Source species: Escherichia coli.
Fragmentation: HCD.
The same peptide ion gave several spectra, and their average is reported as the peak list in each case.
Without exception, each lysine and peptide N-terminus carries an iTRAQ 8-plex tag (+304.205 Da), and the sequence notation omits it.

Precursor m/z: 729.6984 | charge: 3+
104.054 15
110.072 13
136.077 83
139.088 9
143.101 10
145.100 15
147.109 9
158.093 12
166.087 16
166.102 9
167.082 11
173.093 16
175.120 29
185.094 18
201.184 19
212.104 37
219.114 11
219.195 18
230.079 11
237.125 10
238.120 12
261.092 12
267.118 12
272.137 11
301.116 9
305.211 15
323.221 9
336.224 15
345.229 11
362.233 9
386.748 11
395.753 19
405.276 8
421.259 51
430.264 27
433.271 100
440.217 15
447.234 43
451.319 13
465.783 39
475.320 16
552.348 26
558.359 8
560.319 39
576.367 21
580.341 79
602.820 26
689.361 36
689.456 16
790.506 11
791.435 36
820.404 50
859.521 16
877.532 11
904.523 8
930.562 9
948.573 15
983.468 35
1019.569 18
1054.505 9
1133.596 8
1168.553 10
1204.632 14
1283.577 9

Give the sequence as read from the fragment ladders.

Precursor (3+) at m/z 729.6984: neutral mass 2186.073 Da.

Take water plus a proton (19.018) as the start and read the y series from the C-terminus:
y1 175.120: +156.102 = R
y ion 447.234: +272.114 = a gap, not read here
y ion 560.319: +113.085 = L/I
y ion 689.361: +129.042 = E
y ion 820.404: +131.043 = M
y ion 983.468: +163.064 = Y
y ion 1054.505: +71.037 = A
y ion 1168.553: +114.048 = N
y ion 1283.577: +115.024 = D
Between the last y ion and the whole peptide (MH+): 903.50 = a gap, not read here

Stepping through the b ions from the N-terminus, beginning from a proton (1.007):
b1 433.271: +432.264 = Q with the terminal +304.21
b2 580.341: +147.070 = F
b4 791.435: +211.094 = a gap that fits N + P (order open)
b5 904.523: +113.088 = L/I
b7 1133.596: +229.073 = a gap that fits D + N (order open)
b8 1204.632: +71.036 = A

What the steps support is QF{211.094}LDNAYMEL{272.114}R; they leave the rest open. Mass does not tell L from I, so L stands for either.

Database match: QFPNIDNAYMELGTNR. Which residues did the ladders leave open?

Gap 211.094 -> PN (211.096)
Gap 272.114 -> GTN (272.112)
Its calculated mass is 2186.073 Da, and the precursor gives 2186.073.

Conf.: 99%
Assignments: y1 175.120, y4 447.234, y5 560.319, y6 689.361, y7 820.404, y8 983.468, y9 1054.505, y10 1168.553, y11 1283.577, b1 433.271, b2 580.341, b4 791.435, b5 904.523, b7 1133.596, b8 1204.632, y1-NH3 158.093, y2-NH3 272.137, a1 405.276, a2 552.348, int(PN) 212.104, int(DN) 230.079, int(ME) 261.092, int(DNA) 301.116, int(PNID) 440.217, Imm-M 104.054, Imm-Y 136.077, intact tag 305.211